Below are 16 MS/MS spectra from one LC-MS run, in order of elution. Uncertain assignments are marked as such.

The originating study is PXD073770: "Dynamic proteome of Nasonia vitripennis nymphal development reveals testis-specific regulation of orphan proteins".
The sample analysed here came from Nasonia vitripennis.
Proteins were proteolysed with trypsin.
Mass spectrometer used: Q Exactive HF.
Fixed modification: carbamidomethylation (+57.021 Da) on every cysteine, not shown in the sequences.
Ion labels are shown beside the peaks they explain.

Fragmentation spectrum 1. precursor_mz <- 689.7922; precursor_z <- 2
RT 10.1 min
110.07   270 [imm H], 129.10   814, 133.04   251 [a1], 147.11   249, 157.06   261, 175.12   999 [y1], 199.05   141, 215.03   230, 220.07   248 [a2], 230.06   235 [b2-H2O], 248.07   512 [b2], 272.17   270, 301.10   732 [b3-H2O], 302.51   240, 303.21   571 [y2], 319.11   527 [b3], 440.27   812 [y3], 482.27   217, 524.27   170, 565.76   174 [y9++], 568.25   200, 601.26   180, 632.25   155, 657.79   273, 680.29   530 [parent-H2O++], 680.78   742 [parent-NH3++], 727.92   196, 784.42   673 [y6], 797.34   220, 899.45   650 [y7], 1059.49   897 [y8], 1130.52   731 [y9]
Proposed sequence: CSACDMNVHKR selected as M+1 (confidence 0.99)
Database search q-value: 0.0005
Source protein: Protein kinase C (100116629, A0A7M7LQG2)

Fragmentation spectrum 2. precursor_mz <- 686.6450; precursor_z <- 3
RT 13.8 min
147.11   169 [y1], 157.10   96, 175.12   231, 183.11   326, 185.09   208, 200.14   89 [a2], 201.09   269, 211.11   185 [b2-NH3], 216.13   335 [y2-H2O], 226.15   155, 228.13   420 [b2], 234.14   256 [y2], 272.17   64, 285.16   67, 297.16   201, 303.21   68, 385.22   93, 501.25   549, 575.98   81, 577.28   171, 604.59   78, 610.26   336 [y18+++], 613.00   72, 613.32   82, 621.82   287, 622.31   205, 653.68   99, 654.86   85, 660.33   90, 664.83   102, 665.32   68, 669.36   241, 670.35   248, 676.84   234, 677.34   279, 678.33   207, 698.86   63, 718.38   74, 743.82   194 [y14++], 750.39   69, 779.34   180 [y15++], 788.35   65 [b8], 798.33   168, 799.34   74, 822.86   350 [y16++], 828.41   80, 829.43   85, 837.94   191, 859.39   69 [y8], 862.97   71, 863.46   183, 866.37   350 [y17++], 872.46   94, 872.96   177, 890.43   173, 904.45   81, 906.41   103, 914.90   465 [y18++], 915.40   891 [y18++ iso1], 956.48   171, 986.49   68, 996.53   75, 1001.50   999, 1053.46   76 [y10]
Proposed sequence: LNPSSASMSQHGASSHQDSK selected as M+2 (confidence 0.99)
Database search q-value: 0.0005
Source protein: Sorting nexin-27 (100123482, A0A7M7IVS5)

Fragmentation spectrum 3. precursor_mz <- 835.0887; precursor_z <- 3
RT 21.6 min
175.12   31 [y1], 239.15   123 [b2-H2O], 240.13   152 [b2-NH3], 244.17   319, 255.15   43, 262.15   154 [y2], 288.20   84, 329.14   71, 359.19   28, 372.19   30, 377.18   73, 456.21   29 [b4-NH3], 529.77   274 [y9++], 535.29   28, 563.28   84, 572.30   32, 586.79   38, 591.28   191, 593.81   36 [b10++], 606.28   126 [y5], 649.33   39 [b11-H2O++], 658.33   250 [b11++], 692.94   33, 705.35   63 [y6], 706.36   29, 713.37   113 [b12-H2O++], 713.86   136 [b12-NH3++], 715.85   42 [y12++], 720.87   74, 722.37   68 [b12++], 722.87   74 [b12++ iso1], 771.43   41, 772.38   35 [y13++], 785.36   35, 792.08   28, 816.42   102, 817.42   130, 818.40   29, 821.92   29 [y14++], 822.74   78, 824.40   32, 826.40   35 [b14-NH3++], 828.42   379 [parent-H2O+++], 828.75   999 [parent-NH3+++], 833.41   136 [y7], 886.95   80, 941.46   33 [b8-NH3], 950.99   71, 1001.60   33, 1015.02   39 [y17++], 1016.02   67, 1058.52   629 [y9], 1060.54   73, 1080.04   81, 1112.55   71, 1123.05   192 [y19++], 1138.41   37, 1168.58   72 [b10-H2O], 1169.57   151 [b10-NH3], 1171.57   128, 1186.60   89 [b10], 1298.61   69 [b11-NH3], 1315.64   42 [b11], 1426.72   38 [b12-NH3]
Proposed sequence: QKSEEKEVLDEKPQQVSQESR selected as M+2 (confidence 0.99)
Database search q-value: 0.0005

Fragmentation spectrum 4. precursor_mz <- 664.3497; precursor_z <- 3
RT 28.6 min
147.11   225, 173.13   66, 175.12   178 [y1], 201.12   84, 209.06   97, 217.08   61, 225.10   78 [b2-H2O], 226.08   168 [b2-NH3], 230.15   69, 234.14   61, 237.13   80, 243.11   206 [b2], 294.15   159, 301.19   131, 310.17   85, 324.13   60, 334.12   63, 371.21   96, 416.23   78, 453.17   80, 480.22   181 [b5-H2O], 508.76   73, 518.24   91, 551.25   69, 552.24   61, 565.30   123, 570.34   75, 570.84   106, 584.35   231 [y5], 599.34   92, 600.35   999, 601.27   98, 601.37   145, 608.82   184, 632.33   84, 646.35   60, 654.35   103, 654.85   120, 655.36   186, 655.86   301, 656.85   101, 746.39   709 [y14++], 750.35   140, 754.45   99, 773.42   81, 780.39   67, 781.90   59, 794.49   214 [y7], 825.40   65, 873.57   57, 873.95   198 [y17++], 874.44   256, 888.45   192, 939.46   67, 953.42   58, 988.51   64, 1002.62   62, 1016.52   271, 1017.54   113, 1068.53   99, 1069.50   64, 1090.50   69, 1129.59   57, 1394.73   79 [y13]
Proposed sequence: NQPSAPPAESSEPIPSKPR selected as M+2 (confidence 0.90)
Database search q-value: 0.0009

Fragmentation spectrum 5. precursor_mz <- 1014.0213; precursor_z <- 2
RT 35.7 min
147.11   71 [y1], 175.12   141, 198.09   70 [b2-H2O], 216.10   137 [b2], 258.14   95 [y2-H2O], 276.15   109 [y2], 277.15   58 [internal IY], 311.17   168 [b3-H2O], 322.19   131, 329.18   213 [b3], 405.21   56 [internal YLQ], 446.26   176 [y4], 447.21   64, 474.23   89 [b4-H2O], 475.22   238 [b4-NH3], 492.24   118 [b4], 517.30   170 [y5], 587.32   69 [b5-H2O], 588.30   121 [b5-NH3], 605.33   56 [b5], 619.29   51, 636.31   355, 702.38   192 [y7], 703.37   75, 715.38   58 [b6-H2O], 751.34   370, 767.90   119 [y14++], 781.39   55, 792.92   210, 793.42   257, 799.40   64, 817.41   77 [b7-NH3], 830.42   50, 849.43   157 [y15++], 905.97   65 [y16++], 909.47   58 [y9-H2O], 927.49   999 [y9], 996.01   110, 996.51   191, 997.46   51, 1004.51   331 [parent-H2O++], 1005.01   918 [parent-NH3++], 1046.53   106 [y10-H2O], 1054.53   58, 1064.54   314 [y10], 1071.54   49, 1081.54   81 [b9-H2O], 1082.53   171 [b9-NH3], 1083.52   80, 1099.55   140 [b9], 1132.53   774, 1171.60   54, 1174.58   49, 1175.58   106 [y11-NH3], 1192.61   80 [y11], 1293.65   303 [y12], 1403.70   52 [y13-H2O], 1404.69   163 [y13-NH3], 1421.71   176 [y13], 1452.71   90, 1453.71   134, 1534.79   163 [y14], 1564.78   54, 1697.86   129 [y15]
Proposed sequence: QSIYLQTQHPQGQAGLEK selected as M+1 (confidence 0.99)
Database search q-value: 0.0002

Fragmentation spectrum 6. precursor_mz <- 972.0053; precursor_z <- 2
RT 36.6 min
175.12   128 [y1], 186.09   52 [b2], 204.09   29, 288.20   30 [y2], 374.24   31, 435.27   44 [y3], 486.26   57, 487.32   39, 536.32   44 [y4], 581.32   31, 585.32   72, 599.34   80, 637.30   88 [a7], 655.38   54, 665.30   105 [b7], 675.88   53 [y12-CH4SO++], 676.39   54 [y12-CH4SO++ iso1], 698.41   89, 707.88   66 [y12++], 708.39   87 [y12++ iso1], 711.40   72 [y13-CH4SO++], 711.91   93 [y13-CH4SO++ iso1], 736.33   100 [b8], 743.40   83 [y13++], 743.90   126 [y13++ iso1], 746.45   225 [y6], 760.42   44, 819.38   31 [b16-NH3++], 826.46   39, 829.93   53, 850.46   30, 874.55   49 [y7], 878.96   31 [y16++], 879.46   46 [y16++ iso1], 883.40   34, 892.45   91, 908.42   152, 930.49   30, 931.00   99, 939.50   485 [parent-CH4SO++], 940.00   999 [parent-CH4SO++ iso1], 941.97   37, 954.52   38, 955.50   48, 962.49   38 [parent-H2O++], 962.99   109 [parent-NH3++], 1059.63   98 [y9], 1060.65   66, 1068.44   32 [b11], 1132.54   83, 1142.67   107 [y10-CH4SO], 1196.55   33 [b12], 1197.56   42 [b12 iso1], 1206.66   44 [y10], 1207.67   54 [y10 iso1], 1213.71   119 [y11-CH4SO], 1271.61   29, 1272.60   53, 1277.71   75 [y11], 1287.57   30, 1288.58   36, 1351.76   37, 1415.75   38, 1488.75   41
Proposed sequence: ANVGDAHAM[+15.9949]GQKPITFLR selected as M+1 (confidence 0.99)
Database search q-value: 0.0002
Source protein: alanine transaminase (A0A7M7GC84)

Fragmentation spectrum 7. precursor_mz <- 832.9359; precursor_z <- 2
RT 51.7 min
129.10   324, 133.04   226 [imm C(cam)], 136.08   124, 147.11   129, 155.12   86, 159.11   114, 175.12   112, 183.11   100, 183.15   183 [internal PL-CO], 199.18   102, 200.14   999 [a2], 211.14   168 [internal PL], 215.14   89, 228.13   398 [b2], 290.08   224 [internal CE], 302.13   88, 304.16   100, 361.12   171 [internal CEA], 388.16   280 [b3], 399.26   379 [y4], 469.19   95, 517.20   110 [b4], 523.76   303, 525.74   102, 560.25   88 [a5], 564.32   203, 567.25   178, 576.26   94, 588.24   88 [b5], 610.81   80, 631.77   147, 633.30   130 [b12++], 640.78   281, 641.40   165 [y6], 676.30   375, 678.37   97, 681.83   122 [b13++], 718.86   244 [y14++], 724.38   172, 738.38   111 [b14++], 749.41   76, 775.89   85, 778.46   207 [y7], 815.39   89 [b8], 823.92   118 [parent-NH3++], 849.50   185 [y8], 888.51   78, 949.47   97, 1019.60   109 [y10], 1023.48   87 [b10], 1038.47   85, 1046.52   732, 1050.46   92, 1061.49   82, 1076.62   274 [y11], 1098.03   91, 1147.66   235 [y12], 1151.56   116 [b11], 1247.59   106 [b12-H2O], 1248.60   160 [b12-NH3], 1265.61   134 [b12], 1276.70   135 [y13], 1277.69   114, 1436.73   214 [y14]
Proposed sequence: NICEAGGIAHKNPLGI selected as M+1 (confidence 0.99)
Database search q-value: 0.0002
Source protein: Very long-chain specific acyl-CoA dehydrogenase, mitochondrial (A0A7M7G2G8)

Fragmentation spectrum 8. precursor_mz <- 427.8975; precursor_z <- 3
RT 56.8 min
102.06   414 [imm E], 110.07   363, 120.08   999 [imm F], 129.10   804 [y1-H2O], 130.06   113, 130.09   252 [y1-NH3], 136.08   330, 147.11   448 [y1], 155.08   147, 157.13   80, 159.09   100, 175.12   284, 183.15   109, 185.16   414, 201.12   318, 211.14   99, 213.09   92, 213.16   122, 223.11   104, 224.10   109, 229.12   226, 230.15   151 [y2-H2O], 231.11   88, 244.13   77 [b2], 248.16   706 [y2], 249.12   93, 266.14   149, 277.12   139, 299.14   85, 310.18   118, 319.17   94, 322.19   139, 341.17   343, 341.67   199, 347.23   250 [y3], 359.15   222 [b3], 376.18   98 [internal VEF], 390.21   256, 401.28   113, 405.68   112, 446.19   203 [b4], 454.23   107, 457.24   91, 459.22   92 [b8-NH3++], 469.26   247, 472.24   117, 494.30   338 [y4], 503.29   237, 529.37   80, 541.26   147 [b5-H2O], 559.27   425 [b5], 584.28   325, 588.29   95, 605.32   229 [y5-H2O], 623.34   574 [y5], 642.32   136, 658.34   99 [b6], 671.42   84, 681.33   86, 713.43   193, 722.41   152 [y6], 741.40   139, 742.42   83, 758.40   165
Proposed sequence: DKDSLVEFVTK selected as M+1 (confidence 0.99)
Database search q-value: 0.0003
Source protein: Thioredoxin domain-containing protein (100122126, A0A7M7G729)

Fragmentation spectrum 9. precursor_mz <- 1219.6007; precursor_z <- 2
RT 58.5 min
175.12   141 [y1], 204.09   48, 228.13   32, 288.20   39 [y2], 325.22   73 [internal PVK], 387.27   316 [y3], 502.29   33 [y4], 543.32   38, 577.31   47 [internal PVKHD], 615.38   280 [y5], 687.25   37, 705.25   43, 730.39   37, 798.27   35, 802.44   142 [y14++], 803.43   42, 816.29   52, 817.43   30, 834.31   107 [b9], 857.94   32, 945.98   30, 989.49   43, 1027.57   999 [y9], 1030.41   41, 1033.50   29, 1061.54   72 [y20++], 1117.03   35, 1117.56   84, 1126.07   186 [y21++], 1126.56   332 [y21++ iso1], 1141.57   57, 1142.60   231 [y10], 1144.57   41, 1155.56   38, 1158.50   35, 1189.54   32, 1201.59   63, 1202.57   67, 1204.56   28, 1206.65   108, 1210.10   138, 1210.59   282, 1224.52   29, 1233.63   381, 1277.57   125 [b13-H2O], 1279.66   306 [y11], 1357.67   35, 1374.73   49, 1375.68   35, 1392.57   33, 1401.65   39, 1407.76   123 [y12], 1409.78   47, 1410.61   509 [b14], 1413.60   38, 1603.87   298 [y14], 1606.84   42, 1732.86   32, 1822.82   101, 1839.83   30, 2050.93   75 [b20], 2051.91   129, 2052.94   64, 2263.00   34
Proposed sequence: ADEGSSSAEPVKHDPLSDIDVLR selected as M+1 (confidence 0.99)
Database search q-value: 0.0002
Source protein: Neurochondrin-like protein (103316962, A0A7M7M241)

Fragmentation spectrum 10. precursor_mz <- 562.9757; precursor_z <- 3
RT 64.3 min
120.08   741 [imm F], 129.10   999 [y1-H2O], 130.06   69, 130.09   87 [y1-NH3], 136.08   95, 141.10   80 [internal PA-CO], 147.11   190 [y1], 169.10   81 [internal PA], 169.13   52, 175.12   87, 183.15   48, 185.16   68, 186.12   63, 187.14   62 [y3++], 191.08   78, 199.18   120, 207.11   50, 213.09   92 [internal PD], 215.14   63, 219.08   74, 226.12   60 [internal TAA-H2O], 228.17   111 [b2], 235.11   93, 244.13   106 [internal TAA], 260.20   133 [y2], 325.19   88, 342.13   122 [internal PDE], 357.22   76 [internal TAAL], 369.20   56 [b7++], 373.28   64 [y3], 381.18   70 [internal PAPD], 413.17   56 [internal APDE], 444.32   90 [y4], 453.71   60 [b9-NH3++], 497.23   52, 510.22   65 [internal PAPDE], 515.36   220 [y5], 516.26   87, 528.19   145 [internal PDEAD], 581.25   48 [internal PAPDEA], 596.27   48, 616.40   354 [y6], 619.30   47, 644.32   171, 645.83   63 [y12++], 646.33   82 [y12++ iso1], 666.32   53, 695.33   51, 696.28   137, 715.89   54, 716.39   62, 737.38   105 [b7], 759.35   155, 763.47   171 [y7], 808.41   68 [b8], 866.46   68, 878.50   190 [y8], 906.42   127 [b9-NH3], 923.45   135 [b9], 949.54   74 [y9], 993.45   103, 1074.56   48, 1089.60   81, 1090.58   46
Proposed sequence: VKPAPDEADFTAALLK selected as M+1 (confidence 0.99)
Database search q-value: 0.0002
Source protein: DZF domain-containing protein (100123746, A0A7M7G9T6)

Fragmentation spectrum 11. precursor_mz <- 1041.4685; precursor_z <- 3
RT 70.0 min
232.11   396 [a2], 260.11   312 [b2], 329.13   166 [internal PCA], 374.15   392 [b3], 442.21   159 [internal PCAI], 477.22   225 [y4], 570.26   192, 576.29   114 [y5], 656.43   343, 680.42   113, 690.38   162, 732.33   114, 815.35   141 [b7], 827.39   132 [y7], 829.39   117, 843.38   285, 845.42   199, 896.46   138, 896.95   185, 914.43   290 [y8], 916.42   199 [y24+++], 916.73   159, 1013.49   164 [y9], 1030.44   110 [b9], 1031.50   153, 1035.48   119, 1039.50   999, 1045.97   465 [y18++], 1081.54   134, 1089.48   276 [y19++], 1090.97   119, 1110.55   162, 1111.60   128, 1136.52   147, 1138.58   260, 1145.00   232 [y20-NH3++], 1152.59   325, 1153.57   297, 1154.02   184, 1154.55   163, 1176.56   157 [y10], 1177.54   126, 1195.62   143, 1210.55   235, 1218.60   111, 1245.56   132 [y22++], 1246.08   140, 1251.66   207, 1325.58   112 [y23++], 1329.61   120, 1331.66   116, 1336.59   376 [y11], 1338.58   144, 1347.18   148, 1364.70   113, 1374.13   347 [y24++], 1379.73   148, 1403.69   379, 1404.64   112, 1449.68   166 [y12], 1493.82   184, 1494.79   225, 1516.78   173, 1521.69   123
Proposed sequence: CVNPCAIQSPCAQNAICYVSNHVAACR selected as M+2 (confidence 0.99)
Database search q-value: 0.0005
Source protein: Dumpy (A0A7M7QVF9)

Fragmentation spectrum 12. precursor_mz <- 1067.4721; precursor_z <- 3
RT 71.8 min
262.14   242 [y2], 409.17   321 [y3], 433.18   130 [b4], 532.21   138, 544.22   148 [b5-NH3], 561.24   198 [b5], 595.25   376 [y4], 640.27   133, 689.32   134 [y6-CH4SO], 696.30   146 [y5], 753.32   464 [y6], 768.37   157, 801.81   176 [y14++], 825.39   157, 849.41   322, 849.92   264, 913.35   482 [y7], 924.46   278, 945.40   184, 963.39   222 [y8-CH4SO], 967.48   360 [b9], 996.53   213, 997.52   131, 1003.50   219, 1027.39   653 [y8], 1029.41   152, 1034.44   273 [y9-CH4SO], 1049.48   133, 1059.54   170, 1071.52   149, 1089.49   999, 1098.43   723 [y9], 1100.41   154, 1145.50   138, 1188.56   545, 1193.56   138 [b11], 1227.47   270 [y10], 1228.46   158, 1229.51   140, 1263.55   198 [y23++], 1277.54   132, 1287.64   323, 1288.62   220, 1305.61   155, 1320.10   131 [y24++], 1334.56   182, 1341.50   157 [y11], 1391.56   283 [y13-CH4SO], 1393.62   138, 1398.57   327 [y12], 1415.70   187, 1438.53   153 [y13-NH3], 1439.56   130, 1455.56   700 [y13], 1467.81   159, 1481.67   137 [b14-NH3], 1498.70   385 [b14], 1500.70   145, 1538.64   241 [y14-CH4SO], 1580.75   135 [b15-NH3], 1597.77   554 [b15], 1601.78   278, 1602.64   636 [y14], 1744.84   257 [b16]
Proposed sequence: GFNNQIGVHPETGFVFGGNEANCGTWM[+15.9949]DK selected as M+1 (confidence 0.98)
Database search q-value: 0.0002

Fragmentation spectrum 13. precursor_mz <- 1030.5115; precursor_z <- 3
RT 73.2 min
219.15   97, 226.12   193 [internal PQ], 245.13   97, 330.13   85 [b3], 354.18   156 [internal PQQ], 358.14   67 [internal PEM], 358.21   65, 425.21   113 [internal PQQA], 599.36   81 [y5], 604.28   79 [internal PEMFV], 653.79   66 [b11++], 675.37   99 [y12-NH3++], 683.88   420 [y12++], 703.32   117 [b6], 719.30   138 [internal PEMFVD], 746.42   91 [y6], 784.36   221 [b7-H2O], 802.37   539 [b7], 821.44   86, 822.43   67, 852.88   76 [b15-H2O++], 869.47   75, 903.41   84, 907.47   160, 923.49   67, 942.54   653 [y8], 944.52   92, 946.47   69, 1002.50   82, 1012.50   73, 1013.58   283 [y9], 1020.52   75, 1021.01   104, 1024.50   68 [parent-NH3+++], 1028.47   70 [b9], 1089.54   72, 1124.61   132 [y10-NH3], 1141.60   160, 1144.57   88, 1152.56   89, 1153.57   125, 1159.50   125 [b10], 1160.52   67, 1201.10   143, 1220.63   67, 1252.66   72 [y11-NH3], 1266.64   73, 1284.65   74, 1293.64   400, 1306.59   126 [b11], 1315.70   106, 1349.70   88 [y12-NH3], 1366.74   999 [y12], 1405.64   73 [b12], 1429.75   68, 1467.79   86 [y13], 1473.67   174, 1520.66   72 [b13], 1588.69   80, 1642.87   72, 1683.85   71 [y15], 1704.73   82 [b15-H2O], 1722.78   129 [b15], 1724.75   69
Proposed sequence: EAEMNKVPEMFVDTTPQQAPVFTTHLK selected as M+1 (confidence 0.98)
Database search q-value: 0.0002

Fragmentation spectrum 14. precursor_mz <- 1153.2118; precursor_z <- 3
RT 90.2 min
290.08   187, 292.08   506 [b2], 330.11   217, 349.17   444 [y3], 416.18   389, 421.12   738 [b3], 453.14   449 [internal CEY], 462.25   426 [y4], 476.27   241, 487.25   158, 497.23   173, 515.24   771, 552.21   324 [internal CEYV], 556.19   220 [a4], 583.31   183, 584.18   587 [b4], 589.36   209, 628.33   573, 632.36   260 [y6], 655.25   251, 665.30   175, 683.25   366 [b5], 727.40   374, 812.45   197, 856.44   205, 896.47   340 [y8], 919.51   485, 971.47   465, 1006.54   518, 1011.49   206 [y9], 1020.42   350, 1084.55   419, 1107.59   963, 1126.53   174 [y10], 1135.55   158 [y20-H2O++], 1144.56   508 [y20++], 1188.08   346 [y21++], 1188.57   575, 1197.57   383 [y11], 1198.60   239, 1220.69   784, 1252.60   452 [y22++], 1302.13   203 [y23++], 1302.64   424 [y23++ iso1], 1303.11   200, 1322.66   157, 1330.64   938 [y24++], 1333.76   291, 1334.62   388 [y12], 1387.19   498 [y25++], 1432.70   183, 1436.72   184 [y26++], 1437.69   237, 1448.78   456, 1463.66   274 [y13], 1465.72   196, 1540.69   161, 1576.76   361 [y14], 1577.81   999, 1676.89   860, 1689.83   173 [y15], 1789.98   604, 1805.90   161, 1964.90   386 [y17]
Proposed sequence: MCEYVLGVESPLICDILEHADDTYGIISDK selected as M+2 (confidence 0.99)
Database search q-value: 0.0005

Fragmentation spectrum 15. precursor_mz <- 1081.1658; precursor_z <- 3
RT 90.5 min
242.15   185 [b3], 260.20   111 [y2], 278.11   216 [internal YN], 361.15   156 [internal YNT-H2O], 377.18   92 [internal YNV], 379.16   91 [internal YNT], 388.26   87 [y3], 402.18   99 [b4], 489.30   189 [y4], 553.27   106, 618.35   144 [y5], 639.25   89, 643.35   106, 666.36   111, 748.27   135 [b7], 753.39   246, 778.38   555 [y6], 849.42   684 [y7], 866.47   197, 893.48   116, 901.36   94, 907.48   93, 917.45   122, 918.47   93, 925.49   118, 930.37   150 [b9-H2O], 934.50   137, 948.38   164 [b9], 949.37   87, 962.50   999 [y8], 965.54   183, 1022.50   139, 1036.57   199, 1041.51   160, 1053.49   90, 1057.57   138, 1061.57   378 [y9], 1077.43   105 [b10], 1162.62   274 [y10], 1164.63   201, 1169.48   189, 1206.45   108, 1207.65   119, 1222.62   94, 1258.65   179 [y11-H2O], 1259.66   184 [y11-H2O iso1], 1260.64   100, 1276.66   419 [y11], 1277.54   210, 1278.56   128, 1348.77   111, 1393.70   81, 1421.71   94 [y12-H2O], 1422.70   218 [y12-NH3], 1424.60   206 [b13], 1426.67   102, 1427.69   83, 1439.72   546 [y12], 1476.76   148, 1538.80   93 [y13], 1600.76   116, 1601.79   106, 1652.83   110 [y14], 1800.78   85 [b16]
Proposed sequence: GALCCGETVEEAFYNVYNTVLACETQLK selected as M+2 (confidence 0.99)
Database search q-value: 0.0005

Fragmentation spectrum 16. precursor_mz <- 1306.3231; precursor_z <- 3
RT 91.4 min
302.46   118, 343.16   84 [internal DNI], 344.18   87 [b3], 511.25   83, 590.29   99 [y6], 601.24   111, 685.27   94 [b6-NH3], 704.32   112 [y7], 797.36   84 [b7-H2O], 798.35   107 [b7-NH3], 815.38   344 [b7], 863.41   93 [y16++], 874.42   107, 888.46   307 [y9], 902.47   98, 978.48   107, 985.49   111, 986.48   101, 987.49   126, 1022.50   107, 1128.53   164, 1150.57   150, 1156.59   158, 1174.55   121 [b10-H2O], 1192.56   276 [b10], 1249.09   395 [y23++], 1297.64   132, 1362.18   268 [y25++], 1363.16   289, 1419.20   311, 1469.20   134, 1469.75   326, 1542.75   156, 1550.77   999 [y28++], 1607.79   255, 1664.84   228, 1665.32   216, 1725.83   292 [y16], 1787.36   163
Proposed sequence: TLEEDNIYTLLILESVVEDTGKYECVAINSAGEAR selected as M+2 (confidence 0.60)